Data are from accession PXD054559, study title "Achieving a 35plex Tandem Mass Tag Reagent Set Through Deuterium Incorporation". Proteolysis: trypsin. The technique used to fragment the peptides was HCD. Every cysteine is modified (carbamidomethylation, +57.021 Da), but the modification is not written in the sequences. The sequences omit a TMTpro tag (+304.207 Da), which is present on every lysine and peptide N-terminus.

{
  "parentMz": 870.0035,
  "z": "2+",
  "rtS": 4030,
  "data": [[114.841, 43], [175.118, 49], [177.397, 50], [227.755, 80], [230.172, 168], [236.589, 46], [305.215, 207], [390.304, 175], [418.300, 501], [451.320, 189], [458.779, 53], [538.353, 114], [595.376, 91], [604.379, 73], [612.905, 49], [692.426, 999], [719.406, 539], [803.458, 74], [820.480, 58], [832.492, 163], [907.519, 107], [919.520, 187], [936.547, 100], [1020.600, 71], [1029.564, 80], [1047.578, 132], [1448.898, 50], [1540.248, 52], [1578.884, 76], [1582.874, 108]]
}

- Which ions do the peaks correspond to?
  451.320 y1 | 538.353 y2 | 595.376 y3 | 692.426 y4 | 820.480 y5 | 907.519 y6 | 1020.600 y7 | 418.300 b1 | 604.379 b2 | 719.406 b3 | 832.492 b4 | 919.520 b5 | 1047.578 b6 | 803.458 y5-NH3 | 1029.564 b6-H2O | 390.304 a1 | 305.215 cleaved tag

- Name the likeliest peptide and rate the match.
  IWDISQPGSK
Confidence: high, 99%
Close rivals: nothing close

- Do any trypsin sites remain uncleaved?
  None were missed.

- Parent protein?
  Transducin-like enhancer protein 3 (TLE3, Q04726), residues 511 to 520.

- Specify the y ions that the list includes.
  y1, y2, y3, y4, y5, y6 and y7.

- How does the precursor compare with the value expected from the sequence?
  Using the theoretical m/z of 870.0028, one obtains an error of +0.8 ppm.